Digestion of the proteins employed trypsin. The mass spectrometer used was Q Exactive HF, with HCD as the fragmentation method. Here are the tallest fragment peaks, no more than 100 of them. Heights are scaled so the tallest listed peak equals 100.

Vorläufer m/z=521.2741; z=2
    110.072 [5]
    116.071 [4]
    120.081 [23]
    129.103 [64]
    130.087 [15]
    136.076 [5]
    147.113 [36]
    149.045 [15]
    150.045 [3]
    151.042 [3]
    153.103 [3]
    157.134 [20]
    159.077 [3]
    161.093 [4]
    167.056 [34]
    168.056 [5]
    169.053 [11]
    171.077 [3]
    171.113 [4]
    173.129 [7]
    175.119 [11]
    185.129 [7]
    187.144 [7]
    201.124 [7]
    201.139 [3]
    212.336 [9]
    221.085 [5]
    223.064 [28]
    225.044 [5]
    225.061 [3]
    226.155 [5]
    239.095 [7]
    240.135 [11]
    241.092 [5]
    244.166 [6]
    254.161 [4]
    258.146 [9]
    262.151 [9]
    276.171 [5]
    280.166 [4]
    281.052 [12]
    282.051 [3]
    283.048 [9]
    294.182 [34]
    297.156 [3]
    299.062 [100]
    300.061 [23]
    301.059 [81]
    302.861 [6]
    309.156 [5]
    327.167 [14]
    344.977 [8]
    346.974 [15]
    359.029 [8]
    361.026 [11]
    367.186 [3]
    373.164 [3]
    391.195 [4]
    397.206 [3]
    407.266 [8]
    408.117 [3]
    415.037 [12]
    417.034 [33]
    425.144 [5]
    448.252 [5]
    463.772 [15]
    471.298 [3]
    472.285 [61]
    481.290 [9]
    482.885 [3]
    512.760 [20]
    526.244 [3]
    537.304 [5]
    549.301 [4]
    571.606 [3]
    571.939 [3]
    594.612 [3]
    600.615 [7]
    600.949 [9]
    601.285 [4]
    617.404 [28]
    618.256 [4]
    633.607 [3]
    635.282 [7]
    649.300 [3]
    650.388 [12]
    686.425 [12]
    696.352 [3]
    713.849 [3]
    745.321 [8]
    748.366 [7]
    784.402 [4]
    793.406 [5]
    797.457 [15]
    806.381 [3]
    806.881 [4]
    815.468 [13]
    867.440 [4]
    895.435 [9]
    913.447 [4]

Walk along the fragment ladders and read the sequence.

Neutral precursor mass: 1040.534 Da, from m/z 521.2741 at charge 2+.

y ladder (C-terminus first), start = water + proton (19.018):
y1 147.113: +128.095 = K
y2 294.182: +147.069 = F
y3 407.266: +113.084 = L/I
y5 617.404: +210.138 = perhaps L/I + P (order unknown)
y6 784.402: +166.998 = S(+79.97)
y7 913.447: +129.045 = E
Delta (MH+ - last y): 128.09 = K

b series, read from the N-terminus, starting from a proton (1.007):
b2 258.146: +257.139 = perhaps E + K, or R + T (order unknown)
b3 425.144: +166.998 = S(+79.97)
b5 635.282: +210.138 = perhaps L/I + P (order unknown)
b6 748.366: +113.084 = L/I
b7 895.435: +147.069 = F
How far from the last b ion to MH+ minus water? 128.10 = K

So far the sequence reads KES[Phospho]<210.138>LFK, with masses in place of the unread parts. L = Leu or Ile.

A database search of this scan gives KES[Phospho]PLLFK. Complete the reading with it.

210.138 Da is PL, whose residues add up to 210.137.
The whole peptide comes to 1040.531 Da, against 1040.534 measured.

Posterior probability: 99%
Assigned peaks:
120.081	immonium F
129.103	y1-H2O
130.087	y1-NH3
147.113	y1
240.135	b2-H2O
258.146	b2
276.171	y2-H2O
294.182	y2
327.167	b3-H3PO4
407.266	y3
408.117	b3-NH3
425.144	b3
471.298	int(PLLF)
472.285	precursor-H3PO4(2+)
512.760	precursor-NH3(2+)
537.304	b5-H3PO4
617.404	y5
618.256	b5-NH3
635.282	b5
650.388	b6-H3PO4
686.425	y6-H3PO4
748.366	b6
784.402	y6
797.457	b7-H3PO4
815.468	y7-H3PO4
867.440	a7
895.435	b7
913.447	y7